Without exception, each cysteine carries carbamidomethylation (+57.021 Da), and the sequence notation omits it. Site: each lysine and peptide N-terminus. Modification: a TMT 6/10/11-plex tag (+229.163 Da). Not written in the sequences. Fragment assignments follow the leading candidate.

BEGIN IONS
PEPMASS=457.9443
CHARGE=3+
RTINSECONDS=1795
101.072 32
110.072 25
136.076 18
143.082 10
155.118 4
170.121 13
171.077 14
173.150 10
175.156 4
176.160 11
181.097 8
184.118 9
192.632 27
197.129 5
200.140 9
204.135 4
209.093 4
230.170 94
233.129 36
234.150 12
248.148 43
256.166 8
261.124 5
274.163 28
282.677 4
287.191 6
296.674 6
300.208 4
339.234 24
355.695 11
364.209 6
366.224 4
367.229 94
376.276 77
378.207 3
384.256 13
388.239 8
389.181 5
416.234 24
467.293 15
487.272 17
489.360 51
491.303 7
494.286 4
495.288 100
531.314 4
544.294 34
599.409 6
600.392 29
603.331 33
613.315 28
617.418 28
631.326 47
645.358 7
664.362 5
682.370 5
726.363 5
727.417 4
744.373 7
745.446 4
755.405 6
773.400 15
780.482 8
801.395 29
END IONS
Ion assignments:
* 376.276 = y1 +K
* 489.360 = y2 +L
* 617.418 = y3 +Q
* 780.482 = y4 +Y
* 367.229 = b1 +H
* 184.118 = b1(2+)
* 495.288 = b2 +Q
* 248.148 = b2(2+)
* 296.674 = b3(2+) +P
* 755.405 = b4 +Y
* 378.207 = b4(2+)
* 599.409 = y3-H2O
* 600.392 = y3-NH3
* 339.234 = a1
* 467.293 = a2
* 233.129 = PY-CO internal
* 261.124 = PY internal
* 389.181 = QPY internal
* 101.072 = imm Q
* 110.072 = imm H
* 136.076 = imm Y
* 230.170 = whole tag
Proposed sequence: HQPYQLK
How sure: 99%
Modifications: only the fixed ones | Elemental formula: C58[13C]8H104N14[15N]2O15 | Intensity explained: 59% | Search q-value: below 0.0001 | Protein match: Synaptopodin 2-like protein (Synpo2l, Q8BWB1) | Protein positions: 852-858 | Species: Mus musculus | Observed mass: 1370.811 Da | Residues whose order the peaks leave open: none

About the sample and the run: Derived from Mus musculus. Experimental condition: material: skeletal muscle. Peptides were generated by digestion with trypsin. Note that the instrument was Q Exactive HF.